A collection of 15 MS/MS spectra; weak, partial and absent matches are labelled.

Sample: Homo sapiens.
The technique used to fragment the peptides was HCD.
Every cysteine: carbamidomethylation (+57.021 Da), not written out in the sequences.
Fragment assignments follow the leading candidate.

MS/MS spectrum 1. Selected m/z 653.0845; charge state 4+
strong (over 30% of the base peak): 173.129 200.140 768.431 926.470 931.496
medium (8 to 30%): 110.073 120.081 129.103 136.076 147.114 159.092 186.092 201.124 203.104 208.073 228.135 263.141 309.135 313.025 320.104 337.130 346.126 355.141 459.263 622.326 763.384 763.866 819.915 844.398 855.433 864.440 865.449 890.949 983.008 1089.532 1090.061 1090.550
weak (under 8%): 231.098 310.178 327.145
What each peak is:
147.11	y(1) +K
1089.53	y(9)
819.92	y(14)++
855.43	y(15)++ +A
890.95	y(16)++ +A
926.47	y(17)++ +A
983.01	y(18)++ +L
1090.06	y(20)++ +DV
201.12	b(2) +SL
129.10	y(1)-H2O
173.13	a(2)
346.13	internal TED
110.07	immonium H
159.09	immonium W
Proposed sequence: SLTEDVLAAALADHLPEDKWSAEK (confidence 0.90)
Monoisotopic mass: 2608.3021 Da
Error: +2.6 ppm
Observed mass: 2608.309 Da

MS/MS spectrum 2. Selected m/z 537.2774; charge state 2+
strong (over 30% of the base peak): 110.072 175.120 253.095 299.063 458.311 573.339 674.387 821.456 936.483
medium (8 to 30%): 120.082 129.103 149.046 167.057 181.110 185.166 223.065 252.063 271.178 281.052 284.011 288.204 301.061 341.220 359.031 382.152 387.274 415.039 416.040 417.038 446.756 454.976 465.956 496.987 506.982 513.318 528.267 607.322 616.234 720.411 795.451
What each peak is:
175.12	y(1) +R
288.20	y(2) +I
387.27	y(3) +V
458.31	y(4) +A
573.34	y(5) +D
674.39	y(6) +T
821.46	y(7) +F
936.48	y(8) +D
253.10	b(2) +HD
616.23	b(5) +FTD
271.18	y(2)-NH3
382.15	b(3)-H2O
528.27	parent-H2O++
110.07	immonium H
120.08	immonium F
Proposed sequence: HDFTDAVIR (confidence 0.99)
Monoisotopic mass: 1072.5302 Da
Error: +9.4 ppm
Observed mass: 1072.540 Da

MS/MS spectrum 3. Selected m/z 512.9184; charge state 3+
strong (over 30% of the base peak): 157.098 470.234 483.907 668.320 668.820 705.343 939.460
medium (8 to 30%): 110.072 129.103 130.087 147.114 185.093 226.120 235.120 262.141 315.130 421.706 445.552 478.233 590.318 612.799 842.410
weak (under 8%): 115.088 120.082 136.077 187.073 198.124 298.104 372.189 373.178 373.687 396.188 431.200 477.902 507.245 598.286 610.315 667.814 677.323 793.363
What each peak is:
147.11	y(1) +K
262.14	y(2) +D
590.32	y(5) +SLQ
705.34	y(6) +D
842.41	y(7) +H
421.71	y(7)++
939.46	y(8) +P
470.23	y(8)++
612.80	y(11)++ +GEV
483.91	y(13)+++ +PQ
185.09	b(2) +SP
598.29	b(6)
129.10	y(1)-H2O
130.09	y(1)-NH3
372.19	y(3)-H2O
373.18	y(3)-NH3
668.32	y(12)-NH3++
677.32	b(7)-H2O
157.10	a(2)
507.25	parent-NH3+++
187.07	internal GE
198.12	internal PQ-CO
226.12	internal PQ
235.12	internal PH
315.13	internal QGE
110.07	immonium H
668.82	y(12)-NH3++ isotope
Proposed sequence: SPQGEVPHDSLQDK (confidence 0.99)
Monoisotopic mass: 1535.7216 Da
Error: +7.6 ppm
Observed mass: 1535.733 Da

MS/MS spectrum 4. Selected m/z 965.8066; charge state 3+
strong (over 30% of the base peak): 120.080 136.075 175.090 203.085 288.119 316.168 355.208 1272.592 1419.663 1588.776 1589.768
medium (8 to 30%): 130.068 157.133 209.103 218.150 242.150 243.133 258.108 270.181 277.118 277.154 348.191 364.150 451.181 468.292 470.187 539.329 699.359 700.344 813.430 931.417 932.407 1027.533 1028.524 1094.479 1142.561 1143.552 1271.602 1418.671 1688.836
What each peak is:
218.15	y(2) +AK
355.21	y(3) +H
468.29	y(4) +I
539.33	y(5) +A
699.36	y(6) +C
1027.53	y(9) +TNL
1142.56	y(10) +D
1271.60	y(11) +E
1418.67	y(12) +F
1588.78	y(14) +GL
203.09	b(2) +MA
316.17	b(3) +L
931.42	b(9)
1094.48	b(10) +Y
175.09	a(2)
209.10	internal HA
242.15	internal LQ
258.11	internal QE
270.18	internal LVG
277.12	internal FE
277.15	internal YL
288.12	internal EAS
348.19	internal AYL
364.15	internal EAY
451.18	internal SEAY
120.08	immonium F
136.08	immonium Y
1419.66	y(12) isotope
1589.77	y(14) isotope
Proposed sequence: MALQEASEAYLVGLFEDTNLCAIHAK isolated at M+1 (confidence 0.60); or MALQEASEAYLVGLFEDTN(deam)LCAIHAK (confidence 0.25)
Either deamidation, or the instrument picked a heavier isotope.
Observed mass: 2894.398 Da (M+1 peak)

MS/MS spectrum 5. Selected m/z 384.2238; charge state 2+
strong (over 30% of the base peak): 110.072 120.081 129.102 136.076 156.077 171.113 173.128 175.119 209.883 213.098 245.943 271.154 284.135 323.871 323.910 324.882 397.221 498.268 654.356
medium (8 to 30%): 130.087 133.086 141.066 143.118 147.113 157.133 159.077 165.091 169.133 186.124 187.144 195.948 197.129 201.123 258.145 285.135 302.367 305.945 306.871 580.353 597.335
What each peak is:
156.08	y(1) +H
213.10	y(2) +G
284.14	y(3) +A
397.22	y(4) +L
498.27	y(5) +T
597.34	y(6) +V
654.36	y(7) +G
171.11	b(2) +IG
143.12	a(2)
173.13	internal VT-CO
201.12	internal VT
258.15	internal GVT
110.07	immonium H
Proposed sequence: IGVTLAGH (confidence 0.99)
Monoisotopic mass: 766.4337 Da
Error: -0.9 ppm
Observed mass: 766.433 Da

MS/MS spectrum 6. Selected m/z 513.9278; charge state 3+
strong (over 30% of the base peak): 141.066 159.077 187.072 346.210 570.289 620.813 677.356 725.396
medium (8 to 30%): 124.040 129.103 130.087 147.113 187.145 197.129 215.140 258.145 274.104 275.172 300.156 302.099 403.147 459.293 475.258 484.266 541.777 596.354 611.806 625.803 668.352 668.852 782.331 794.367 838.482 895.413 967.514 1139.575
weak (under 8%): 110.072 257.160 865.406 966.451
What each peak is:
147.11	y(1) +K
275.17	y(2) +Q
346.21	y(3) +A
459.29	y(4) +I
596.35	y(5) +H
725.40	y(6) +E
838.48	y(7) +L
484.27	y(8)++ +E
541.78	y(9)++ +D
1139.58	y(10) +G
570.29	y(10)++
620.81	y(11)++ +T
677.36	y(12)++ +L
187.07	b(2) +GE
300.16	b(3) +L
129.10	y(1)-H2O
130.09	y(1)-NH3
257.16	y(2)-H2O
258.15	y(2)-NH3
475.26	y(8)-H2O++
611.81	y(11)-H2O++
668.35	y(12)-H2O++
159.08	a(2)
187.15	internal LT-CO
197.13	internal LT-H2O
215.14	internal LT
274.10	internal TGD
302.10	internal GDE
403.15	internal TGDE
110.07	immonium H
668.85	y(12)-H2O++ isotope
Proposed sequence: GELTGDELEHIAQK (confidence 0.99)
Monoisotopic mass: 1538.7577 Da
Error: +2.5 ppm
Observed mass: 1538.762 Da

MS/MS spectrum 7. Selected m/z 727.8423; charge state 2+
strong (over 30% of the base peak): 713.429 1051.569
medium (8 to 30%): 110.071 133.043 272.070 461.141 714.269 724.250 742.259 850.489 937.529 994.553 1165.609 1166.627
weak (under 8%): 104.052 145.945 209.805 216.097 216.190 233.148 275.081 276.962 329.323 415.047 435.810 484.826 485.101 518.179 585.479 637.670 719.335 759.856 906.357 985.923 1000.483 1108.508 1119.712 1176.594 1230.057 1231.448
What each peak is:
233.15	y(2) +TL
713.43	y(6)
850.49	y(7) +H
937.53	y(8) +S
994.55	y(9) +G
1051.57	y(10) +G
1165.61	y(11) +N
461.14	b(4)
742.26	b(7) +GSH
1108.51	b(10) +PRI
272.07	b(2)-H2O
724.25	b(7)-H2O
719.34	parent-NH3++
216.10	internal NT
275.08	internal CN
110.07	immonium H
133.04	immonium C(cam)
Proposed sequence: (ac)-SCNGGSHPRINTL (confidence 0.99)
Monoisotopic mass: 1453.6732 Da
Error: -2.2 ppm
Observed mass: 1453.670 Da

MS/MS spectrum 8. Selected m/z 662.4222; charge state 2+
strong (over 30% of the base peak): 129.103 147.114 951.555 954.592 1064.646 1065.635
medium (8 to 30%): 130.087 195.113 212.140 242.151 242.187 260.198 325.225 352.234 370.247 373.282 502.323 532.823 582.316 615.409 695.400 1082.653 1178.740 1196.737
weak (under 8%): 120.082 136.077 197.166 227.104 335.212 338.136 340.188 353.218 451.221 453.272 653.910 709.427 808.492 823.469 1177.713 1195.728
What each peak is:
147.11	y(1) +K
260.20	y(2) +I
373.28	y(3) +L
502.32	y(4) +E
615.41	y(5) +L
954.59	y(8) +PEI
1082.65	y(9) +Q
1195.73	y(10) +I
242.19	b(2) +KI
370.25	b(3) +Q
709.43	b(6) +PEI
951.56	b(8) +LE
1064.65	b(9) +L
532.82	b(9)++
1177.71	b(10) +I
129.10	y(1)-H2O
130.09	y(1)-NH3
1065.64	y(9)-NH3
352.23	b(3)-H2O
353.22	b(3)-NH3
653.91	parent-NH3++
227.10	internal PE
242.15	internal IQ
340.19	internal PEI
453.27	internal PEIL
582.32	internal PEILE
695.40	internal PEILEL
Proposed sequence: KIQPEILELIK (confidence 0.99)
Monoisotopic mass: 1322.8173 Da
Error: +9.4 ppm
Observed mass: 1322.830 Da

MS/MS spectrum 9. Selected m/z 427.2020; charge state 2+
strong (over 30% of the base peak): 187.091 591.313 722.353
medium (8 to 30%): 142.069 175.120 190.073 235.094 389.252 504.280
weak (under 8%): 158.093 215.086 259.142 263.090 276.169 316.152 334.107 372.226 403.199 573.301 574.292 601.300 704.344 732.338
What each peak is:
175.12	y(1) +R
276.17	y(2) +T
389.25	y(3) +L
504.28	y(4) +D
591.31	y(5) +S
722.35	y(6) +M
263.09	b(2) +MM
158.09	y(1)-NH3
259.14	y(2)-NH3
372.23	y(3)-NH3
573.30	y(5)-H2O
704.34	y(6)-H2O
235.09	a(2)
316.15	internal SDL
334.11	internal MSD
Proposed sequence: MMSDLTR (confidence 0.99)
Monoisotopic mass: 852.3834 Da
Error: +7.1 ppm
Observed mass: 852.389 Da

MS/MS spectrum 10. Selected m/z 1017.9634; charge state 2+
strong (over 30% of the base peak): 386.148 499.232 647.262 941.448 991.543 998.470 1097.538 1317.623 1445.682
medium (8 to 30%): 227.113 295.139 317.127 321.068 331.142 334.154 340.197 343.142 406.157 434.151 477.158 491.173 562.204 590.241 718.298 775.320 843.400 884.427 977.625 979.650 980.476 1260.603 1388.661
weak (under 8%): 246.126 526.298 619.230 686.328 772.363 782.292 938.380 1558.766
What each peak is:
227.11	y(2) +AH
340.20	y(3) +I
526.30	y(5) +SV
686.33	y(6) +C
884.43	y(8) +PT
941.45	y(9) +G
998.47	y(10) +G
1097.54	y(11) +V
1260.60	y(12) +Y
1317.62	y(13) +G
1388.66	y(14) +A
1445.68	y(15) +G
1558.77	y(16) +I
317.13	b(2) +(carb)-IC
477.16	b(3) +C
590.24	b(4) +I
647.26	b(5) +G
718.30	b(6) +A
775.32	b(7) +G
938.38	b(8) +Y
321.07	internal CC
331.14	internal CIG
434.15	internal CCI
491.17	internal CCIG
Proposed sequence: (carb)-ICCIGAGYVGGPTCSVIAH (confidence 0.99)
Monoisotopic mass: 2033.9121 Da
Error: +0.1 ppm
Observed mass: 2033.912 Da

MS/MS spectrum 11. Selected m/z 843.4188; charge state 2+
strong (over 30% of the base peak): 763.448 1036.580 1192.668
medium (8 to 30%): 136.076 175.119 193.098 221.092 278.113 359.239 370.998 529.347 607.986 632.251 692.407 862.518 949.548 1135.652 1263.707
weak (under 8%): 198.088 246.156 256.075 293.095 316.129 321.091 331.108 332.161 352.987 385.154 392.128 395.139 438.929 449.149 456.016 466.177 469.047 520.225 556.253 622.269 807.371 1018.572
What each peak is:
175.12	y(1) +R
246.16	y(2) +A
359.24	y(3) +L
529.35	y(5) +GL
692.41	y(6) +Y
763.45	y(7) +A
862.52	y(8) +V
949.55	y(9) +S
1036.58	y(10) +S
1135.65	y(11) +V
1192.67	y(12) +G
1263.71	y(13) +A
1018.57	y(10)-H2O
632.25	b(6)-H2O
395.14	a(3)
193.10	internal YG-CO
221.09	internal YG
136.08	immonium Y
Proposed sequence: (ac)-YGCAGVSSVAYGLLAR (confidence 0.99)
Monoisotopic mass: 1684.8243 Da
Error: -0.7 ppm
Observed mass: 1684.823 Da

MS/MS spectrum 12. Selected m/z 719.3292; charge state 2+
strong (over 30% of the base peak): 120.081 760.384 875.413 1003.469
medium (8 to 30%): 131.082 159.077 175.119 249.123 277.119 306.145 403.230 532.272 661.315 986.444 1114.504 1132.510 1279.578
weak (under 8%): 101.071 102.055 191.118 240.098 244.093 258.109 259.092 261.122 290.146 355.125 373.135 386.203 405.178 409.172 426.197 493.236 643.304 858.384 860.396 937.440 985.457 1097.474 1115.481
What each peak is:
175.12	y(1) +R
290.15	y(2) +D
403.23	y(3) +L
532.27	y(4) +E
661.32	y(5) +E
760.38	y(6) +V
875.41	y(7) +D
1003.47	y(8) +Q
1132.51	y(9) +E
1279.58	y(10) +F
159.08	b(2) +SA
306.15	b(3) +F
386.20	y(3)-NH3
643.30	y(5)-H2O
858.38	y(7)-NH3
985.46	y(8)-H2O
986.44	y(8)-NH3
493.24	y(8)-H2O++
1114.50	y(9)-H2O
1115.48	y(9)-NH3
131.08	a(2)
240.10	internal EQ-H2O
244.09	internal QD
249.12	internal FE-CO
258.11	internal EQ
259.09	internal EE
277.12	internal FE
355.13	internal EQD-H2O
373.14	internal EQD
405.18	internal FEQ
101.07	immonium Q
102.06	immonium E
120.08	immonium F
Proposed sequence: SAFEQDVEELDR (confidence 0.99)
Monoisotopic mass: 1436.6420 Da
Error: +1.3 ppm
Observed mass: 1436.644 Da

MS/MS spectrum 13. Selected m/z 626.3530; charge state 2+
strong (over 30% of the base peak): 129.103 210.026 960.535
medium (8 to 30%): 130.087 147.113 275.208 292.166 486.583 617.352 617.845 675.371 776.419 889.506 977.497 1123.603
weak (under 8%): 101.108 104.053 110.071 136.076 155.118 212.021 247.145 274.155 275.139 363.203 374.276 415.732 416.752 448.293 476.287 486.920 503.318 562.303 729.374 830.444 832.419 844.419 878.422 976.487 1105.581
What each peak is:
147.11	y(1) +K
275.21	y(2) +K
374.28	y(3) +V
503.32	y(4) +E
675.37	y(6) +GD
776.42	y(7) +T
889.51	y(8) +L
960.54	y(9) +A
1123.60	y(10) +Y
562.30	y(10)++
292.17	b(2) +KY
363.20	b(3) +A
476.29	b(4) +L
878.42	b(8)
977.50	b(9) +V
1105.58	b(10) +K
129.10	y(1)-H2O
130.09	y(1)-NH3
274.16	b(2)-H2O
275.14	b(2)-NH3
101.11	a(1)
448.29	a(4)
617.35	parent-H2O++
617.85	parent-NH3++
136.08	immonium Y
Proposed sequence: KYALTGDEVKK (confidence 0.99)
Monoisotopic mass: 1250.6871 Da
Error: +3.5 ppm
Observed mass: 1250.691 Da

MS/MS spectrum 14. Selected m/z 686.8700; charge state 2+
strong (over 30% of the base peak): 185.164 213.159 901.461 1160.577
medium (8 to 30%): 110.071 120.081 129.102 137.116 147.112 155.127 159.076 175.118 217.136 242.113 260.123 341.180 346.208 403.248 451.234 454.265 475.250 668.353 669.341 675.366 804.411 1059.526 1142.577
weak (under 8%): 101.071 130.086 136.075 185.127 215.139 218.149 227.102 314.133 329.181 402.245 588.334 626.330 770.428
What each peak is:
147.11	y(1) +K
218.15	y(2) +A
346.21	y(3) +Q
475.25	y(4) +E
588.33	y(5) +I
675.37	y(6) +S
804.41	y(7) +E
901.46	y(8) +P
451.23	y(8)++
1059.53	y(10) +GT
1160.58	y(11) +T
213.16	b(2) +VL
129.10	y(1)-H2O
130.09	y(1)-NH3
329.18	y(3)-NH3
1142.58	y(11)-H2O
454.27	b(5)-H2O
185.16	a(2)
159.08	internal TG
215.14	internal LT
227.10	internal PE
242.11	internal TGT-H2O
260.12	internal TGT
314.13	internal PES
101.07	immonium Q
Proposed sequence: VLTGTPESIEQAK (confidence 0.99)
Monoisotopic mass: 1371.7246 Da
Error: +0.6 ppm
Observed mass: 1371.725 Da

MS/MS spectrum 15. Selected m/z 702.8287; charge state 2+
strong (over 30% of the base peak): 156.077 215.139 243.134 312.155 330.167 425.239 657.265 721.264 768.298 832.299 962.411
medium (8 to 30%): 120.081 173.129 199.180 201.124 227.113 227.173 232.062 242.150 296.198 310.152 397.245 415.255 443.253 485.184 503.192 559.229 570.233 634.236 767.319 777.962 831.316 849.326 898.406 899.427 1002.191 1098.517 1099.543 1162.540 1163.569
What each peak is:
156.08	y(1) +H
227.11	y(2) +A
503.19	y(4) +EM(ox)
634.24	y(5) +M
721.26	y(6) +S
849.33	y(7) +Q
962.41	y(8) +L
1162.54	y(10) +SL
243.13	b(2) +LE
330.17	b(3) +S
443.25	b(4) +L
310.15	y(3)-CH4SO
485.18	y(4)-H2O
570.23	y(5)-CH4SO
657.27	y(6)-CH4SO
831.32	y(7)-H2O
832.30	y(7)-NH3
898.41	y(8)-CH4SO
312.16	b(3)-H2O
425.24	b(4)-H2O
215.14	a(2)
415.26	a(4)
173.13	internal SL-CO
201.12	internal SL
242.15	internal LQ
Proposed sequence: LESLLQSMEM(ox)AH (confidence 0.98)
Monoisotopic mass: 1403.6425 Da
Error: +0.3 ppm
Observed mass: 1403.643 Da